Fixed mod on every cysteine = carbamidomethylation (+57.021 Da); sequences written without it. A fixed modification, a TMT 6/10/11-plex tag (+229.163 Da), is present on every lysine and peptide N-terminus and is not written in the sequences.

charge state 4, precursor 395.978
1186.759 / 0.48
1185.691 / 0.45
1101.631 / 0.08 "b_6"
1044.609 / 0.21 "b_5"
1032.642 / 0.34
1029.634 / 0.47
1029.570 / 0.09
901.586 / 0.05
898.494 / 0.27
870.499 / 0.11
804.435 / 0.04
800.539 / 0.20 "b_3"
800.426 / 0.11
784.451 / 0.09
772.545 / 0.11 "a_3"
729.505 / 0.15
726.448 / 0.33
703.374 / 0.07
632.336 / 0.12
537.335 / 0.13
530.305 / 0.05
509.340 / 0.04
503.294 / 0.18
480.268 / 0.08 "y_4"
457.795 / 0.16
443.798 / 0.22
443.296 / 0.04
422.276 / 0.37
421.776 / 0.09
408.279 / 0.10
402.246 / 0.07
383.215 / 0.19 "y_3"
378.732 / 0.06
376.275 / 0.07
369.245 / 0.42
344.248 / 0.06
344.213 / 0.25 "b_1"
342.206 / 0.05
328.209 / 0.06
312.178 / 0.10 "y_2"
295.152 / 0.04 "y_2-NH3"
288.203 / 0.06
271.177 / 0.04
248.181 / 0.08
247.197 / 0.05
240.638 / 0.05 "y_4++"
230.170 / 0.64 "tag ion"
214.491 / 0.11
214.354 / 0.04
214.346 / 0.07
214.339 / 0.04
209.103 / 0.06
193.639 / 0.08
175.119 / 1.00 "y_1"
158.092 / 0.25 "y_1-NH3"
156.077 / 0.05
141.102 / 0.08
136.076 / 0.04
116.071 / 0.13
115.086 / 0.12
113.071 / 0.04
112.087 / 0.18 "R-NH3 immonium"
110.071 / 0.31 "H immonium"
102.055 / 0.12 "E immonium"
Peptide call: NVKEDGPAHR - 99%
Modified residues: only the fixed ones
Calculated monoisotopic mass: 1579.8836 Da
Explained intensity: 37%
Protein: Rho GTPase-activating protein 23 (ARHGAP23, Q9P227)
Residues: 102-111
Protein's organism: Homo sapiens
Measured neutral mass: 1579.883 Da
Residues the ladder does not order: V2-K3, E4-D5

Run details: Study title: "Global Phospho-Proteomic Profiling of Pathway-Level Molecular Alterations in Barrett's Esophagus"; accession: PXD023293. This sample is of Homo sapiens origin. The sample: material: esophageal biopsy; multiplexed: Barrett's esophagus, paired adjacent normal and non-Barrett's control biopsies. Cleavage enzyme: trypsin. Acquired on Q Exactive HF-X. Charge deconvolution was applied to those fragments whose charge was readable.